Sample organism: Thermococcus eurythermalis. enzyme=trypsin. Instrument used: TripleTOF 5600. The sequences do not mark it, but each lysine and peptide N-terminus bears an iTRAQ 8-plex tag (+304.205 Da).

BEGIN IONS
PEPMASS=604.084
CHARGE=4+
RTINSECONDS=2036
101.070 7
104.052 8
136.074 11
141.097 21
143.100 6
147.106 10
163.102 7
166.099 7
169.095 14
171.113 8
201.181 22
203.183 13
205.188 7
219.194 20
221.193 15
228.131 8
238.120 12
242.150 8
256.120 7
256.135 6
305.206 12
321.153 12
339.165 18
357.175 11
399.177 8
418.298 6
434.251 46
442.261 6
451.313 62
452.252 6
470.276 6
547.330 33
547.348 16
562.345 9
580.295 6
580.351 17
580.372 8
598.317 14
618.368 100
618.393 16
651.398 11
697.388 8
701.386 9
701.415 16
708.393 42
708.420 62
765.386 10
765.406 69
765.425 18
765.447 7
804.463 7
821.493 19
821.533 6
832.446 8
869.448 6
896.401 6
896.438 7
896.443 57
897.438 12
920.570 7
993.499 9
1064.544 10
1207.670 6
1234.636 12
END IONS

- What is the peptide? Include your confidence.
  1. ELAM(+15.99)MPASTIQVLGAEK (prob. 98%)

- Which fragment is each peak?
  101.07 = immonium Q; 104.05 = immonium M; 169.10 = int. PA; 171.11 = int. LG; 228.13 = int. QV; 242.15 = int. IQ; 357.18 = int. PAST; 434.25 = b1; 442.26 = int. TIQV; 451.31 = y1; 547.35 = b2; 562.35 = y2-H2O; 580.35 = y2; 598.32 = int. PASTIQ; 618.37 = b3; 651.40 = y3; 708.42 = y4; 765.41 = b4; 804.46 = y5-NH3; 821.49 = y5; 832.45 = b5-CH4SO; 896.44 = b5; 897.44 = b5 isotope; 920.57 = y6; 993.50 = b6; 1064.54 = b7